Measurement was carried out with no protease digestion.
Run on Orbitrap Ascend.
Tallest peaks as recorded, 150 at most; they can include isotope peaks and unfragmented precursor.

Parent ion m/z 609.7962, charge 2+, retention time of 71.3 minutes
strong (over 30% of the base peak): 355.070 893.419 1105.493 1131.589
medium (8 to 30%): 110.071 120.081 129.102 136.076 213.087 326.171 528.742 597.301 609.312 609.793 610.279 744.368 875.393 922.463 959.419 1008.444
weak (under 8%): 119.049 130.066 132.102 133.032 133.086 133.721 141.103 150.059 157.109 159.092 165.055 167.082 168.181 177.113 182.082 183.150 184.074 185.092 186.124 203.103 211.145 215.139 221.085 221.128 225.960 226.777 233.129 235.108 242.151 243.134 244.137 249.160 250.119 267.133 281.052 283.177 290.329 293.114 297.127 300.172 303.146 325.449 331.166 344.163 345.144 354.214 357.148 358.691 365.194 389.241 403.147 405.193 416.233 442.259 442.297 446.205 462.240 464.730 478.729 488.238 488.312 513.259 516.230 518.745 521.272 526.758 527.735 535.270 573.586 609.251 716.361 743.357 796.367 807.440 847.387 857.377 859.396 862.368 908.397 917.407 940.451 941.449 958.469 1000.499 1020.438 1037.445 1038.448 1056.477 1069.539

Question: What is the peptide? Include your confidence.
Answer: {"LPDPGKAQDFM": "99%"}

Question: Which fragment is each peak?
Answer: 893.419 y8 | 1105.493 y10 | 609.793 prec²⁺ | 1008.444 y9 | 120.081 imm(F) | 597.301 internal PGKAQD | 922.463 b9 | 326.171 b3 | 297.127 y2 | 183.150 a2 | 150.059 y1 | 283.177 internal PGK | 807.440 b8 | 535.270 b10²⁺ | 796.367 y7 | 354.214 internal PGKA | 526.758 b10-NH3²⁺ | 1069.539 b10 | 211.145 b2 | 462.240 b5-H2O

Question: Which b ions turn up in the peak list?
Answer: b2, b3, b8, b9 and b10.